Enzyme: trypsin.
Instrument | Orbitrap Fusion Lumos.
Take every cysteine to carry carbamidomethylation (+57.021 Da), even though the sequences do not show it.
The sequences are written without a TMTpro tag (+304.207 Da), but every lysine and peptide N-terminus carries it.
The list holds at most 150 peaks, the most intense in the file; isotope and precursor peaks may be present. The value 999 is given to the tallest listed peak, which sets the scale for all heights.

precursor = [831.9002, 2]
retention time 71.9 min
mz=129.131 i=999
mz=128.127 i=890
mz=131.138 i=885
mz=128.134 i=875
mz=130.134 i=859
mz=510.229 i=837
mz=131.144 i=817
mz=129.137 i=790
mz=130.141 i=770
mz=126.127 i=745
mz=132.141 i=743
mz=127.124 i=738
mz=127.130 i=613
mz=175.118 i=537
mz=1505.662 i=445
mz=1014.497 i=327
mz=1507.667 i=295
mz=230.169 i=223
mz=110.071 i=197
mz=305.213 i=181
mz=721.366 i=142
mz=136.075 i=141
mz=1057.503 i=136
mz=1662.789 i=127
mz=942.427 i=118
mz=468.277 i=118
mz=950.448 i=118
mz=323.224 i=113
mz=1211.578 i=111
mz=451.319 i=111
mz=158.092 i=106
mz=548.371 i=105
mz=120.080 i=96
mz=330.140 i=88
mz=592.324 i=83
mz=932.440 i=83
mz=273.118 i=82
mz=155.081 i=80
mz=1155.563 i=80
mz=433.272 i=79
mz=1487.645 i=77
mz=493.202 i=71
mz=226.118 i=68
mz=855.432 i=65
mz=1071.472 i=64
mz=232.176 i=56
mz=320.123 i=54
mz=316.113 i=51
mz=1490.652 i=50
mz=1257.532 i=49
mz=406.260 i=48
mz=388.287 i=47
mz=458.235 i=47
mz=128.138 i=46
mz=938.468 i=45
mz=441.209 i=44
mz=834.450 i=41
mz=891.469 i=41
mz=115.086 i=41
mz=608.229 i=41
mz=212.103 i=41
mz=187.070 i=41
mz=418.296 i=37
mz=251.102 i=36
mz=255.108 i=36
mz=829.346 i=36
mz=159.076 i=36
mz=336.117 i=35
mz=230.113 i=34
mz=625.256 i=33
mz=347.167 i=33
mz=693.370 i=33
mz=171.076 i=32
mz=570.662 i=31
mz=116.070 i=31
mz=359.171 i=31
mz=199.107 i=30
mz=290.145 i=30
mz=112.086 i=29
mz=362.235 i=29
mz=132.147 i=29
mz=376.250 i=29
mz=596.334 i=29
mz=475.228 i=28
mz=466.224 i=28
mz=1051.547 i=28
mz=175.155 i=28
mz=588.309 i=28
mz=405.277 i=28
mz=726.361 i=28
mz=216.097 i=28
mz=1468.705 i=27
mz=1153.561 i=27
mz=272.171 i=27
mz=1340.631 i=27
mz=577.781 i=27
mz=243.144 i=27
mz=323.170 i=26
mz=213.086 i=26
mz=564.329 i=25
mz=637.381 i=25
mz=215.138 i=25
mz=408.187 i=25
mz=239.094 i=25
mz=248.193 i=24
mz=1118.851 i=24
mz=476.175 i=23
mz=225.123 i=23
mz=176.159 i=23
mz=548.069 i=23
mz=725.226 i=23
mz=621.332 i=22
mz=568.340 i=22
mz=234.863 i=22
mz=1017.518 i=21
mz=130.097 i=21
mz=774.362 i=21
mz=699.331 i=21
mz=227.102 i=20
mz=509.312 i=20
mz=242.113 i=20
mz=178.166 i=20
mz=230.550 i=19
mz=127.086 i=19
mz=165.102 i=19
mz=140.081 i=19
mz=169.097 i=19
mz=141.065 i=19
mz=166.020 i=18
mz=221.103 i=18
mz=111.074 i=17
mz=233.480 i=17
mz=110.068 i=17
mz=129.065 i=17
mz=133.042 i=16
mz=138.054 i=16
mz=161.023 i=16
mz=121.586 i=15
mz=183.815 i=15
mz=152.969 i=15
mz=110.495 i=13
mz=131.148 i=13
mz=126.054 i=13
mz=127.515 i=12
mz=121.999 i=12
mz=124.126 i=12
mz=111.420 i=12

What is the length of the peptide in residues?
Residues: 12.

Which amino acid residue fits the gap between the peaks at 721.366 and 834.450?
The interval measures 113.084 and matches leucine or isoleucine (L/I), residue mass 113.084.

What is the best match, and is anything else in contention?
TGEELGFDYGDR
Confidence in the match: 99%

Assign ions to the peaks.
129.131 tag reporter, 128.127 tag reporter, 131.138 tag reporter, 128.134 tag reporter, 130.134 tag reporter, 510.229 y4, 131.144 tag reporter, 129.137 tag reporter, 130.141 tag reporter, 126.127 tag reporter, 132.141 tag reporter, 127.124 tag reporter, 127.130 tag reporter, 175.118 y1, 305.213 intact tag, 721.366 b4, 136.075 imm. Y, 1662.789 p, 942.427 y8, 158.092 y1-NH3, 120.080 imm. F, 330.140 y3-NH3, 592.324 b3, 273.118 y2-NH3, 493.202 y4-NH3, 1071.472 y9, 320.123 internal GFD, 316.113 internal GEE, 1257.532 y11, 406.260 b1, 128.138 tag reporter, 834.450 b5, 891.469 b6, 608.229 y5-NH3, 829.346 y7, 336.117 internal DYG, 625.256 y5, 347.167 y3, 693.370 a4, 290.145 y2, 112.086 imm. R-NH3, 132.147 tag reporter, 1153.561 b8, 564.329 a3, 131.148 tag reporter

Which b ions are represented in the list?
b1, b3, b4, b5, b6 and b8.